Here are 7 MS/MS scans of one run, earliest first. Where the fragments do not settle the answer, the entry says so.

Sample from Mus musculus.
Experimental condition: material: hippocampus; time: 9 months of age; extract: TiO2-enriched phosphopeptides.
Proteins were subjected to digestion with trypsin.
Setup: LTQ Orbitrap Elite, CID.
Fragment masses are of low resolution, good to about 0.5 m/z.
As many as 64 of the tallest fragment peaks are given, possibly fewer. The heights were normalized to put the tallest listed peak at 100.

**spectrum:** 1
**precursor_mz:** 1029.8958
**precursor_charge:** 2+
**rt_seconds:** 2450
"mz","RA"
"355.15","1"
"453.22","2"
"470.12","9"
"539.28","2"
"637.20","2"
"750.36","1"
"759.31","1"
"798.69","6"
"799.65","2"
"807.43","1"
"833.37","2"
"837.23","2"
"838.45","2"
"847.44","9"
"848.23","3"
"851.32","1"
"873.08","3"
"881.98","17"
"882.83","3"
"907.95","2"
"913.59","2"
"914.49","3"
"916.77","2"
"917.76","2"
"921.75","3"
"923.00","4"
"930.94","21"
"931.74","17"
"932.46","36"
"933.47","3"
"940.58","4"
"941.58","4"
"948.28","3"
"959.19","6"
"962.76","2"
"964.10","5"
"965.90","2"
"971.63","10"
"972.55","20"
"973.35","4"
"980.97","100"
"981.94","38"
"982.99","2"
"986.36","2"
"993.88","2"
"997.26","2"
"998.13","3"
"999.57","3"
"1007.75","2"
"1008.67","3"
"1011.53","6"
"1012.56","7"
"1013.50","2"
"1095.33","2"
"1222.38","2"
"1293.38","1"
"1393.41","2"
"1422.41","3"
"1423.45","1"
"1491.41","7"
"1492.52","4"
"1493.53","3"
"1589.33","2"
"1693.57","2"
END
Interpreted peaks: 470.12 y(4), 539.28 y(5)-H3PO4, 837.23 y(7), 847.44 y(14)²⁺, 881.98 y(15)-H3PO4²⁺, 930.94 y(15)²⁺, 948.28 y(8)-H2O, 980.97 prec-H3PO4²⁺, 1422.41 b(12), 1423.45 b(12) iso1, 1491.41 b(13)-H3PO4, 1492.52 b(13)-H3PO4 iso1
Peptide: TPS(ph)PKEEDEEAES(ph)PPEK 95%

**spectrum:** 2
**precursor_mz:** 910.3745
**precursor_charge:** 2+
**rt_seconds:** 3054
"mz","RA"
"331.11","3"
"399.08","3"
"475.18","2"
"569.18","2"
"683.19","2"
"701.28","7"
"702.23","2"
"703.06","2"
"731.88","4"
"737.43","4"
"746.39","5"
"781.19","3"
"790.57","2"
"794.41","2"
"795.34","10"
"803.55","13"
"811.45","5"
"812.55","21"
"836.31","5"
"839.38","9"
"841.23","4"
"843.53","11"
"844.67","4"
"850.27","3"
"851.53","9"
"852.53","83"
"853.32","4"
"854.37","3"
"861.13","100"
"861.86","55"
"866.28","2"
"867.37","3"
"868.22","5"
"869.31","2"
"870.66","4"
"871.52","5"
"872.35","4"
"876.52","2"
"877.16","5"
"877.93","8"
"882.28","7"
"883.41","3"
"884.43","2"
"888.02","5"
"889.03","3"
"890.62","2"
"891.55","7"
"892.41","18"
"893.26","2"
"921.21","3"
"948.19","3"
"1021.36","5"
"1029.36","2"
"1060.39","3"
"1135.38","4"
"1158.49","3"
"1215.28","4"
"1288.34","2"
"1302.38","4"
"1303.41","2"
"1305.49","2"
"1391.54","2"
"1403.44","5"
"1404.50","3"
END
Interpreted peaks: 331.11 y(3), 399.08 b(4)-H2O, 683.19 y(7)-H3PO4, 781.19 y(7), 795.34 y(15)²⁺, 850.27 y(8)-H3PO4, 861.13 prec-H3PO4²⁺, 948.19 y(8), 1021.36 b(10)-H2O, 1060.39 y(10)-H3PO4, 1158.49 y(10), 1302.38 y(12), 1303.41 y(12) iso1, 1305.49 y(13)-H3PO4, 1391.54 b(14)-H3PO4, 1403.44 y(13)
Peptide: TESVTSGPLS(ph)PEGS(ph)PSK 70% or TESVTS(ph)GPLS(ph)PEGSPSK 20%

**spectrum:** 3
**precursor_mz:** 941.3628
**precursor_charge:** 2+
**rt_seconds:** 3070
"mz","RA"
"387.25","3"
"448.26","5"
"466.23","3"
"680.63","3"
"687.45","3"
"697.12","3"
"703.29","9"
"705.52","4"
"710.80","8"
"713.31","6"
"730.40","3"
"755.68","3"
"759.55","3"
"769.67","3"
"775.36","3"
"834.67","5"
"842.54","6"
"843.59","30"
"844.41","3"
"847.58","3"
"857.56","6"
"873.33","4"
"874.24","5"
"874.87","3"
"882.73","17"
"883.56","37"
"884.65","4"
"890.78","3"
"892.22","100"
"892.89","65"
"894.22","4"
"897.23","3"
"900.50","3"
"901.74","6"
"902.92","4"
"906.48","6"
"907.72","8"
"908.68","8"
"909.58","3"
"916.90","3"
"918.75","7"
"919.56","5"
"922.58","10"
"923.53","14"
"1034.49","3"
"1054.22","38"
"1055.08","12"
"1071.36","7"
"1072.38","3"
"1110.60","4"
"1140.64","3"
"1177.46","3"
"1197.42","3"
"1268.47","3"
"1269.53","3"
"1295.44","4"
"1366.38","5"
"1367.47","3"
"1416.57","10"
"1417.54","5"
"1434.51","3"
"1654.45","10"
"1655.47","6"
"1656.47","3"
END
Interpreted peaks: 387.25 b(3), 713.31 b(7)-H3PO4, 775.36 y(8)-H3PO4, 873.33 y(8), 892.22 prec-H3PO4²⁺, 1071.36 y(10), 1072.38 y(10) iso1, 1197.42 y(12)-H3PO4, 1268.47 y(13)-H3PO4, 1269.53 y(13)-H3PO4 iso1, 1295.44 y(12), 1366.38 y(13), 1367.47 y(13) iso1
Peptide: IC(cam)LEAGS(ph)PTGSGDQS(ph)SR 40% or IC(cam)LEAGS(ph)PTGSGDQSS(ph)R 35% or IC(cam)LEAGS(ph)PTGS(ph)GDQSSR 20%

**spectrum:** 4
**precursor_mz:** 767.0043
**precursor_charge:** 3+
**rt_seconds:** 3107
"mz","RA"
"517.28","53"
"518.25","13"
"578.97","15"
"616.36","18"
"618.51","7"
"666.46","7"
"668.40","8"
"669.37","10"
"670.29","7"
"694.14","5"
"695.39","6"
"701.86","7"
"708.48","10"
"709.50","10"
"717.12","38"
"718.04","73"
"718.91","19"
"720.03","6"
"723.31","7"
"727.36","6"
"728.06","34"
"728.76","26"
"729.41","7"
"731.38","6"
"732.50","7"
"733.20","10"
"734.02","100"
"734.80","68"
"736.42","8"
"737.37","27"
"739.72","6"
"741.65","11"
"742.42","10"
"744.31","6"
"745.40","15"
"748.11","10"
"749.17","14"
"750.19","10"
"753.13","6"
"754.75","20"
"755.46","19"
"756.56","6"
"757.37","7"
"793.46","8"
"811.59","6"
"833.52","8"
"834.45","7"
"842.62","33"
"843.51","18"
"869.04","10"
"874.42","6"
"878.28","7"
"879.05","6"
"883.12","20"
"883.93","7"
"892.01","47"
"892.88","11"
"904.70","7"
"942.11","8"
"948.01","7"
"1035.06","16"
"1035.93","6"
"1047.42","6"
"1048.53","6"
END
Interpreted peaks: 517.28 y(5), 518.25 y(5) iso1, 578.97 y(11)²⁺, 616.36 y(6), 669.37 y(12)²⁺, 728.76 b(14)²⁺ or y(21)³⁺, 729.41 y(7), 793.46 b(16)-H3PO4²⁺, 811.59 y(15)²⁺, 833.52 b(16)-H2O²⁺, 842.62 b(16)²⁺, 869.04 y(16)²⁺, 883.12 b(17)-H2O²⁺, 892.01 b(17)²⁺, 948.01 y(18)²⁺
Peptide: DSSDSADGRAT(ph)PSENLVPSSAR 75% or DSSDSADGRATPS(ph)ENLVPSSAR 5% or DSSDS(ph)ADGRATPSENLVPSSAR 5%

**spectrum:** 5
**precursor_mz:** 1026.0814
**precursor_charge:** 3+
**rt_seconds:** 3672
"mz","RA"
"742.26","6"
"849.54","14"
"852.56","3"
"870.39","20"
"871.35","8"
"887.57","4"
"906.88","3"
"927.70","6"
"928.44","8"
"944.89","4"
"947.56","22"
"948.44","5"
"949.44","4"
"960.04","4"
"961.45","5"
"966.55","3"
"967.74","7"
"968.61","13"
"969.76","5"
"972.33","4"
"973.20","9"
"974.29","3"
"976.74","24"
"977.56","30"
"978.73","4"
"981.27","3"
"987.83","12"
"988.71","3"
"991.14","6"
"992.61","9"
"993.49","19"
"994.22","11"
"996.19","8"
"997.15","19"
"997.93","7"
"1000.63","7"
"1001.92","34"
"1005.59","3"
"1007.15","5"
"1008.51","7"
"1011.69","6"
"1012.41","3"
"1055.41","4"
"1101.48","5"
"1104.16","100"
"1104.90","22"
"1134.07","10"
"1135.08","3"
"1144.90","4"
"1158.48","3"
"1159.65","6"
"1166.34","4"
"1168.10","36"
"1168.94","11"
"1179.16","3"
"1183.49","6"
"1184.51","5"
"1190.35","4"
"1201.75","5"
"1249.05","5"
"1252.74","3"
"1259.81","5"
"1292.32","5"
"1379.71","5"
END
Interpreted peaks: 742.26 b(7), 849.54 y(14)²⁺, 870.39 b(8), 871.35 b(8) iso1, 947.56 y(16)²⁺, 993.49 prec-H3PO4³⁺, 1104.16 y(19)²⁺, 1168.10 y(20)²⁺, 1183.49 b(11), 1184.51 b(11) iso1, 1379.71 b(13)
Peptide: VMDEPAVQPSEPVS(ph)PSC(cam)DYDTETDEAK 45% or VMDEPAVQPSEPVSPSC(cam)DY(ph)DTETDEAK 15% or VMDEPAVQPSEPVSPSC(cam)DYDTET(ph)DEAK 10% or VMDEPAVQPSEPVSPSC(cam)DYDT(ph)ETDEAK 10%

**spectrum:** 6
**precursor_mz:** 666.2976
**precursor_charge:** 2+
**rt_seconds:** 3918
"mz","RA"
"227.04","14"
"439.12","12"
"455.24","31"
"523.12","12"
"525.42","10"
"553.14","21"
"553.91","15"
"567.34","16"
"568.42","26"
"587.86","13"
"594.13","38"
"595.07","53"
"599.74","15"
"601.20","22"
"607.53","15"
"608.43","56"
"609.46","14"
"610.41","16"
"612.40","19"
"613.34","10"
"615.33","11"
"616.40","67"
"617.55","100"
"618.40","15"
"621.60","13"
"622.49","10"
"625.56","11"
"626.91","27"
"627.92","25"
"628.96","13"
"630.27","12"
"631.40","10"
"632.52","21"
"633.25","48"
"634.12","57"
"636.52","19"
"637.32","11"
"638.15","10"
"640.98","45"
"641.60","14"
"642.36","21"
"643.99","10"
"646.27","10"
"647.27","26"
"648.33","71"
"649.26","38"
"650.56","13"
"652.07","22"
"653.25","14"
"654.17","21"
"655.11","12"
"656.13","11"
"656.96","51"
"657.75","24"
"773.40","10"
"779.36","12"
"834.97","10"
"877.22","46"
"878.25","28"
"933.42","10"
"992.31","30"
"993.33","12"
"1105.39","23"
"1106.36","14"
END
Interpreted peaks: 227.04 b(2), 439.12 y(7)²⁺, 455.24 b(4), 553.14 y(9)²⁺, 595.07 y(5)-H3PO4, 617.55 prec-H3PO4²⁺, 656.96 prec-H2O²⁺, 779.36 y(7)-H3PO4, 877.22 y(7), 878.25 y(7) iso1, 992.31 y(8), 993.33 y(8) iso1, 1105.39 y(9), 1106.36 y(9) iso1
Peptide: LLLDPSS(ph)T(ph)PTK 40% or LLLDPS(ph)ST(ph)PTK 20% or LLLDPSS(ph)TPT(ph)K 10% or LLLDPSST(ph)PT(ph)K 10%

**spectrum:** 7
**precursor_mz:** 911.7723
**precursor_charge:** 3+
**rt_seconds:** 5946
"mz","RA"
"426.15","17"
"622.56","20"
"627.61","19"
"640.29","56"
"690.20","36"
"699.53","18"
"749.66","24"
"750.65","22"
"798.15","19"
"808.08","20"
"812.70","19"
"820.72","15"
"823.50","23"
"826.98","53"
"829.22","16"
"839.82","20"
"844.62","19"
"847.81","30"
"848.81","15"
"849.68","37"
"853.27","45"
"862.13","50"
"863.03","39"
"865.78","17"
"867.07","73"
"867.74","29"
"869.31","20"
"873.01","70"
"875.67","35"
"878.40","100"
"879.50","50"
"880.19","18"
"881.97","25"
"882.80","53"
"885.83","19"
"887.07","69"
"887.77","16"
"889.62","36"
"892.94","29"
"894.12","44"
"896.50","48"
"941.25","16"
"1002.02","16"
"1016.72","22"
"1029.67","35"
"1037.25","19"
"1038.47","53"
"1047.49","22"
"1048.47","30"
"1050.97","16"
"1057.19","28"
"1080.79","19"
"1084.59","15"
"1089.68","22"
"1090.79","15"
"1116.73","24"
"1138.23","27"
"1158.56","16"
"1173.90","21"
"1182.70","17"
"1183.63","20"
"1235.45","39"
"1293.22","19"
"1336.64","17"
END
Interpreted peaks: 640.29 b(7), 699.53 b(14)²⁺, 853.27 y(8), 941.25 b(19)²⁺, 1037.25 y(10), 1084.59 b(11), 1138.23 y(11), 1183.63 b(12), 1235.45 y(12), 1336.64 y(13)
Peptide: GPDTGLVPLAYVTLTPTPSS(ph)PPGSSQN 55% or PGDTGLVPLAYVTLTPTPSS(ph)PPGSSQN 30%